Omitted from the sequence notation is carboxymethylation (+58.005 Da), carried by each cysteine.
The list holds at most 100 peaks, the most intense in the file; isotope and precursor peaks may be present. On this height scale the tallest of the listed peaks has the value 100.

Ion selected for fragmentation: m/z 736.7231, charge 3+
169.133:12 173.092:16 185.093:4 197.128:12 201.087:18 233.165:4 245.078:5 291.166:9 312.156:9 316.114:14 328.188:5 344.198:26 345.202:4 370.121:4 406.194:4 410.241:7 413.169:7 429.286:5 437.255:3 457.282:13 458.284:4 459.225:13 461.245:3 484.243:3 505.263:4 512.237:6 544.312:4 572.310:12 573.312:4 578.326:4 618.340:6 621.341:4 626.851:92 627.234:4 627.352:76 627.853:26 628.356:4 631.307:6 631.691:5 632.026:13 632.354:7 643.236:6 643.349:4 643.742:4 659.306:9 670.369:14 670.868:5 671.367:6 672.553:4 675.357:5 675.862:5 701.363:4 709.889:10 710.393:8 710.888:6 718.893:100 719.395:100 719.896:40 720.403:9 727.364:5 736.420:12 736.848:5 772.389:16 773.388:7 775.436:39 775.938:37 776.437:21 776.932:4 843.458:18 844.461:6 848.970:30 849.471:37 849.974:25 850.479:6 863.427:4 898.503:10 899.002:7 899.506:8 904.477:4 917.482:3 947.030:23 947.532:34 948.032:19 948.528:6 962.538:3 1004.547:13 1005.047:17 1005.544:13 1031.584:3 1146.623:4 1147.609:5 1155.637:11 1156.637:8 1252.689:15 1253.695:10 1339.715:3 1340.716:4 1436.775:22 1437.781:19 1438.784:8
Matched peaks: 291.17 [y3], 406.19 [y4], 505.26 [y5], 618.34 [y6], 843.46 [y8], 1155.64 [y11], 578.33 [y11^2+], 1252.69 [y12], 626.85 [y12^2+], 1339.72 [y13], 670.37 [y13^2+], 1436.78 [y14], 718.89 [y14^2+], 775.44 [y15^2+], 848.97 [y16^2+], 898.50 [y17^2+], 947.03 [y18^2+], 631.69 [y18^3+], 1004.55 [y19^2+], 201.09 [b2], 316.11 [b3], 413.17 [b4], 512.24 [b5], 659.31 [b6], 772.39 [b7], 709.89 [y14-H2O^2+], 173.09 [a2], 484.24 [a5], 631.31 [a6], 169.13 [int. PV-CO], 185.09 [int. PS], 197.13 [int. PV], 245.08 [int. ED], 312.16 [int. DPV], 328.19 [int. IVD], 344.20 [int. PVF], 410.24 [int. PPSK], 457.28 [int. PVFL], 459.23 [int. DPVF], 345.20 [int. PVF 13C], 458.28 [int. PVFL 13C], 627.35 [y12^2+ 13C], 627.85 [y12^2+ 13C2], 628.36 [y12^2+ 13C3], 670.87 [y13^2+ 13C], 671.37 [y13^2+ 13C2], 710.39 [y14-H2O^2+ 13C], 710.89 [y14-H2O^2+ 13C2], 719.40 [y14^2+ 13C], 719.90 [y14^2+ 13C2], 720.40 [y14^2+ 13C3], 773.39 [b7 13C], 775.94 [y15^2+ 13C], 776.44 [y15^2+ 13C2], 776.93 [y15^2+ 13C3], 844.46 [y8 13C], 849.47 [y16^2+ 13C], 849.97 [y16^2+ 13C2], 850.48 [y16^2+ 13C3], 899.00 [y17^2+ 13C], 899.51 [y17^2+ 13C2], 947.53 [y18^2+ 13C], 948.03 [y18^2+ 13C2], 948.53 [y18^2+ 13C3], 1005.05 [y19^2+ 13C], 1005.54 [y19^2+ 13C2], 1156.64 [y11 13C], 1253.70 [y12 13C], 1340.72 [y13 13C], 1437.78 [y14 13C], 1438.78 [y14 13C2]
First choice: AEDPVFLPSPPSKPQIVDSGK - 99%
Molecular formula: C100H158N24O32; Monoisotopic mass: 2207.1474 Da; Share of listed intensity explained: 89%; Bonds covered: 14 of 20; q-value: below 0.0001; Precursor neutral mass: 2207.147 Da

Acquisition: Source organism: Sus scrofa. Recorded for this sample: material: vocal fold; treatment: decellularized. The digesting enzyme was trypsin. Analysis was carried out on Orbitrap Fusion.